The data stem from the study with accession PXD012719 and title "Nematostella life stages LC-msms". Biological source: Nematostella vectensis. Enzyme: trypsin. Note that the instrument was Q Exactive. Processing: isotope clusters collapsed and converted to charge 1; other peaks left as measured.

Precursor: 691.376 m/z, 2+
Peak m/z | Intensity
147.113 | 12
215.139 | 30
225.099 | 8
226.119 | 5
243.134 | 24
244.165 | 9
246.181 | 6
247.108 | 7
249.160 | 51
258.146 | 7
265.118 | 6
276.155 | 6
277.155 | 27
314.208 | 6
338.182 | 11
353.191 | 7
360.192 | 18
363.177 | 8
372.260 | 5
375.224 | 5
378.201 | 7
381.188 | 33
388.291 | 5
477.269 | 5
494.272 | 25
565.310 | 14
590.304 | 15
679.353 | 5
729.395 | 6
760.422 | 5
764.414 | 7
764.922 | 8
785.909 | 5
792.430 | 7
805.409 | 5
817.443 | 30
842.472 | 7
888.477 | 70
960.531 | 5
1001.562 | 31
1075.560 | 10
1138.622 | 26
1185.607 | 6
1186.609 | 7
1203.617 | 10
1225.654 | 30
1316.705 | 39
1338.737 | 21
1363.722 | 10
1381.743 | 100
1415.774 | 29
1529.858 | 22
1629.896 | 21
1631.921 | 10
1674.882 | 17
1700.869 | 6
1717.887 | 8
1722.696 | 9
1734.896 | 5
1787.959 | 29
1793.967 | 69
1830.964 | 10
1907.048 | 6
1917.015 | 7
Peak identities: 147.113 -> y1, 276.155 -> y2, 375.224 -> y3, 760.422 -> y7, 817.443 -> y8, 888.477 -> y9, 1001.562 -> y10, 1138.622 -> y11, 1225.654 -> y12, 381.188 -> b3, 494.272 -> b4, 565.310 -> b5, 679.353 -> b7, 792.430 -> b8, 258.146 -> y2-H2O, 226.119 -> b2-H2O, 363.177 -> b3-H2O, 353.191 -> a3, 1381.743 -> prec, 338.182 -> internal-SHL
Match: (carb)-ISHLAGGISQVEK
Reliability: probable
Modifications: carbamylation on the N-terminus; Theoretical neutral mass: 1380.7361 Da; Share of listed intensity explained: 41%; Source protein: T-complex protein 1 subunit delta (NEMVEDRAFT_v1g176357, A7T288); Species: Nematostella vectensis; Residues whose order the peaks leave open: S9-Q10